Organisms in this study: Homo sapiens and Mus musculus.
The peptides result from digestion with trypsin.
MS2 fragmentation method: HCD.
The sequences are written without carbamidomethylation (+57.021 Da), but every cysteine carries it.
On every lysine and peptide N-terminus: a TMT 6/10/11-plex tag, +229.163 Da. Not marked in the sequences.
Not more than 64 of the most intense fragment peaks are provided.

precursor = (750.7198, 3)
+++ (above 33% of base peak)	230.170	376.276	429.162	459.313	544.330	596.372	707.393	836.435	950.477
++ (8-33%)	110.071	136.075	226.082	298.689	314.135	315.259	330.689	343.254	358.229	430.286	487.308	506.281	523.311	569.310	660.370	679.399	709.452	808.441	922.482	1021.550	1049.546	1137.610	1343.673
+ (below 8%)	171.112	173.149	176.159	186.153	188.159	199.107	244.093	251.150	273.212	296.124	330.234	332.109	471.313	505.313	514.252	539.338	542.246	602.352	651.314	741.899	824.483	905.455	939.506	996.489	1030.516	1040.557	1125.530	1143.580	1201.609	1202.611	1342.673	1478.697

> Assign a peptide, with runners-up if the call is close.
ISGGYENVPTDDIHM[+15.9949]K
Posterior probability: 0.99
Close rivals: none

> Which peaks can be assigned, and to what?
230.170 tag ion, 459.313 a3, 950.477 b7, 376.276 y1, 836.435 b6, 596.372 y3-CH4SO, 544.330 b4, 707.393 b5, 429.162 int(PTDD), 298.689 y3-CH4SO^2+, 136.075 immonium Y, 343.254 b1, 1137.610 y8-CH4SO, 679.399 a5, 110.071 immonium H, 1049.546 b8, 315.259 a1, 523.311 y2, 922.482 a7, 808.441 a6, 709.452 y4-CH4SO, 330.689 y3^2+, 430.286 b2, 1021.550 a8, 487.308 b3, 506.281 y2-NH3, 226.082 int(EN-H2O), 314.135 int(PTD), 660.370 y3, 824.483 y5-CH4SO, 199.107 int(PT), 171.112 int(PT-CO), 332.109 int(TDD), 1040.557 y7-CH4SO, 542.246 int(PTDDI), 244.093 int(EN), 251.150 int(IH), 939.506 y6-CH4SO, 296.124 int(PTD-H2O), 1202.611 y8 M+1, 1201.609 y8